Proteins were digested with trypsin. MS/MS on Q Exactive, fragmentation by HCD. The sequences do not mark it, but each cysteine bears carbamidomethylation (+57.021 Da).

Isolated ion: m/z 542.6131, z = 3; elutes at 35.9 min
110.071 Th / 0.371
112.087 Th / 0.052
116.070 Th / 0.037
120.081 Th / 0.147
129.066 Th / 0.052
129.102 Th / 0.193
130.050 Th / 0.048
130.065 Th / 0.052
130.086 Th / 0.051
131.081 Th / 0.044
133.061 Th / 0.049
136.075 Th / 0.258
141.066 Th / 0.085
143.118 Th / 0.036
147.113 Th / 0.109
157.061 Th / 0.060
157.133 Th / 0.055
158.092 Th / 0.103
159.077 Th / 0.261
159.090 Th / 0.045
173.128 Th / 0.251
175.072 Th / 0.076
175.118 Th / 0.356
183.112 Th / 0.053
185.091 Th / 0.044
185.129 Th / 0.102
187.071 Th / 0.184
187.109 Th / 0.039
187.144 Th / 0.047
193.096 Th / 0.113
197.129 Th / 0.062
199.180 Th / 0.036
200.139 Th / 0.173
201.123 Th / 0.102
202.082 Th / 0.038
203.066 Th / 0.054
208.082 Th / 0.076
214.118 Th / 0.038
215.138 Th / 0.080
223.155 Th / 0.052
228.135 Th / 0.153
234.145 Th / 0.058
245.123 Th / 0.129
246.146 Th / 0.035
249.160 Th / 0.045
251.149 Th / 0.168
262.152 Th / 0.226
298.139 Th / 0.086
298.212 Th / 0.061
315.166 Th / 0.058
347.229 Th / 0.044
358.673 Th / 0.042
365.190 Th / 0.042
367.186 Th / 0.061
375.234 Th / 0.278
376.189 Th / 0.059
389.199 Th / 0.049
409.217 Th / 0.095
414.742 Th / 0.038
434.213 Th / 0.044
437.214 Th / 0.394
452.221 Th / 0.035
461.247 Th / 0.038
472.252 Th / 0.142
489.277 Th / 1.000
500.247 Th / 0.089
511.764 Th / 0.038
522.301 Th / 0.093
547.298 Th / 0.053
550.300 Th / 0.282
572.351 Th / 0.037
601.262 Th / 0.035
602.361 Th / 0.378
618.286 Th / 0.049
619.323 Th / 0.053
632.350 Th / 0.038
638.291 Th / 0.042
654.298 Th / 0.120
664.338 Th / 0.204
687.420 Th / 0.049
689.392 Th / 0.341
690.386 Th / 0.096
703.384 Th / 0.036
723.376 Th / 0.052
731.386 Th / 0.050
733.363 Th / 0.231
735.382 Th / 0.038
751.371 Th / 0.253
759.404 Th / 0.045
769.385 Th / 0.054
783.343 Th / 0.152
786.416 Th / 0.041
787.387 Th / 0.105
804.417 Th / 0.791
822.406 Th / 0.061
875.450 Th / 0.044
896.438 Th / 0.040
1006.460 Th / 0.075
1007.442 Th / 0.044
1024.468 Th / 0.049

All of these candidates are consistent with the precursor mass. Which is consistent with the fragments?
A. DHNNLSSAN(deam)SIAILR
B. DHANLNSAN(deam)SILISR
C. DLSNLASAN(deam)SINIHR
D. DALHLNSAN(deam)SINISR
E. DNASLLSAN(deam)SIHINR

It's D: DALHLNSAN(deam)SINISR.

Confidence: very strong, 98%
Ion assignments: 110.07 immonium H; 112.09 immonium R-NH3; 157.13 internal AL-CO; 158.09 y1-NH3; 159.08 a2; 173.13 internal SI-CO; 175.07 internal N(deam)S-CO; 175.12 y1; 183.11 internal SI-H2O; 185.13 internal AL; 187.07 b2; 200.14 internal LN-CO; 201.12 internal SI; 202.08 internal NS; 203.07 internal N(deam)S; 223.16 internal LH-CO; 228.14 internal LN; 245.12 y2-NH3; 251.15 internal LH; 262.15 y2; 315.17 internal LNS; 365.19 internal HLN; 367.19 b7-H2O^2+; 375.23 y3; 376.19 b7^2+; 409.22 a4; 437.21 b4; 452.22 internal HLNS; 472.25 y4-NH3; 489.28 y4; 522.30 a5; 550.30 b5; 602.36 y5; 664.34 b6; 689.39 y6; 723.38 a7; 733.36 b7-H2O; 751.37 b7; 786.42 y7-H2O; 787.39 y7-NH3; 804.42 y7; 822.41 b8; 875.45 y8; 1006.46 b10-H2O; 1007.44 b10-NH3; 1024.47 b10